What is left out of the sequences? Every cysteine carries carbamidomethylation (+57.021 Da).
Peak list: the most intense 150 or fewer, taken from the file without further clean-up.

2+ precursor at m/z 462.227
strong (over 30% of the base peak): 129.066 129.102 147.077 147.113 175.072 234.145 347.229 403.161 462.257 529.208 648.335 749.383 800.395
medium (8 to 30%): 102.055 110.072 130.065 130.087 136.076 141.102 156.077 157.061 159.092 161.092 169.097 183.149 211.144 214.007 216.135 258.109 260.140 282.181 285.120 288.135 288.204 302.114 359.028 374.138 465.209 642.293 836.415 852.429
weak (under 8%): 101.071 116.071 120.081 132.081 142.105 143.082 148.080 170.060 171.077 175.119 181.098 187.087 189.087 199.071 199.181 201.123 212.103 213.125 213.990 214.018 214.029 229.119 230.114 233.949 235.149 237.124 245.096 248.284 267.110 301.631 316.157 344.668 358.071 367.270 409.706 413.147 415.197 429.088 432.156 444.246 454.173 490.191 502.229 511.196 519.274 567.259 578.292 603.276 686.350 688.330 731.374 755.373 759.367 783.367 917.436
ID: SSTWDLSK - firm
Mods: none | Formula: C40H62N10O15 | Theoretical neutral mass: 922.4396 Da | Matched intensity: 49% | Bond coverage: 6 of 7 | Protein: MGC86518 protein (serpinf2.S, Q66IN0) | Precursor neutral mass: 922.439 Da | Specificity: one end was not made by the enzyme
Peaks accounted for: 129.10 y1-H2O, 130.09 y1-NH3, 147.08 a2, 147.11 y1, 148.08 a2 13C, 157.06 b2-H2O, 159.09 imm(W), 161.09 internal-ST-CO, 171.08 internal-ST-H2O, 175.07 b2, 189.09 internal-ST, 201.12 internal-LS, 216.14 y2-H2O, 229.12 internal-DL, 234.15 y2, 235.15 y2 13C, 258.11 b3-H2O, 260.14 internal-TW-CO, 288.14 internal-TW, 302.11 internal-WD, 316.16 y5-NH3^2, 347.23 y3, 403.16 internal-TWD, 409.71 y7-H2O^2, 415.20 internal-WDL, 444.25 y4-H2O, 490.19 internal-STWD, 502.23 internal-WDLS, 648.34 y5, 731.37 y6-H2O, 749.38 y6, 836.42 y7

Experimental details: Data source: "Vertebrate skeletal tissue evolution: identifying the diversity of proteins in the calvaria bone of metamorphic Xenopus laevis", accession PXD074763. Taxonomy: Xenopus laevis. The study characterises the protein composition of calvaria (frontoparietal) bone from metamorphic Xenopus laevis tadpoles, to compare variation between sister proteins produced by gene duplication. Bone matrix proteins were extracted sequentially with guanidine (E1) and then EDTA (E2) and analysed by shotgun proteomics. Recorded for this sample: material: calvaria bone (frontoparietal); time: stage NF60 (metamorphic tadpole). Cleaved with trypsin. MS used: Q Exactive HF-X. Note that fragments of known charge are reported as if singly charged.